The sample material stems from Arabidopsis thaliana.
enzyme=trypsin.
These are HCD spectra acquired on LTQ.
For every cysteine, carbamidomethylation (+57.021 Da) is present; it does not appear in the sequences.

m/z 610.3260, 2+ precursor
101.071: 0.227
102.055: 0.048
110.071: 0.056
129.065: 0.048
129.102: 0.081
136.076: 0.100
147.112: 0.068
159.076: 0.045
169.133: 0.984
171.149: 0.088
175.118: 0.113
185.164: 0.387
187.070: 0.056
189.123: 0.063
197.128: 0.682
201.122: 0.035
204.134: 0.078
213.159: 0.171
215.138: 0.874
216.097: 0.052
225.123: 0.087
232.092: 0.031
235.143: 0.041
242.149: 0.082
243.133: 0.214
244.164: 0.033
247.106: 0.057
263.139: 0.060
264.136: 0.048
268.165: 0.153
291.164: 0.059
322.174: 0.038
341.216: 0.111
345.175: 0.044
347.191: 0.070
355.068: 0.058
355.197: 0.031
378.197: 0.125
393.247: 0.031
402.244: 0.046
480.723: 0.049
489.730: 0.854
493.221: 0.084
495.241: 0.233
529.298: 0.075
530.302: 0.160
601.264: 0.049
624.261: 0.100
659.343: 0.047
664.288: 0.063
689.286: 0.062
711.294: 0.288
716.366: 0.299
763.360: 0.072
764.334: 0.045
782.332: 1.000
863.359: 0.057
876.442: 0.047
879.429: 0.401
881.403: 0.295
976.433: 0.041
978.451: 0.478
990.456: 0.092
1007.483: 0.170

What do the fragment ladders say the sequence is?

The precursor has m/z 610.3260 and charge 2+, which gives a neutral mass of 1218.637 Da.

y series, reading in from the C-terminus, initial value water plus a proton (19.018):
y1 175.118: +156.100 = R
y3 402.244: +227.126 = a gap (could be A + R, or L/I + N, or Q + V, in either order)
y4 530.302: +128.058 = Q
y5 659.343: +129.041 = E
y6 716.366: +57.023 = G
y7 879.429: +163.063 = Y
y8 1007.483: +128.054 = Q
Interval from the last y ion to the full peptide (MH+): 212.16 = a gap (could be L/I + V, in either order)

Here is the b series, read from the N-terminus and starting from a proton (1.007):
b2 213.159: +212.152 = a gap (could be L/I + V, in either order)
b3 341.216: +128.057 = Q

The steps fix (212.152 Da)QYGEQ(227.126 Da)R, where a mass stands for residues that they leave open.

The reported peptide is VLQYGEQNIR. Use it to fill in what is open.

Gap 212.152 -> VL (212.152)
Gap 227.126 -> NI (227.127)
Peptide mass: 1218.636 Da (calculated).

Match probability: 0.99
Annotated peaks: 101.07 imm(Q) | 102.06 imm(E) | 136.08 imm(Y) | 175.12 y1 | 185.16 a2 | 213.16 b2 | 341.22 b3 | 402.24 y3 | 495.24 y8-H2O(2+) | 530.30 y4 | 659.34 y5 | 716.37 y6 | 879.43 y7 | 990.46 y8-NH3 | 1007.48 y8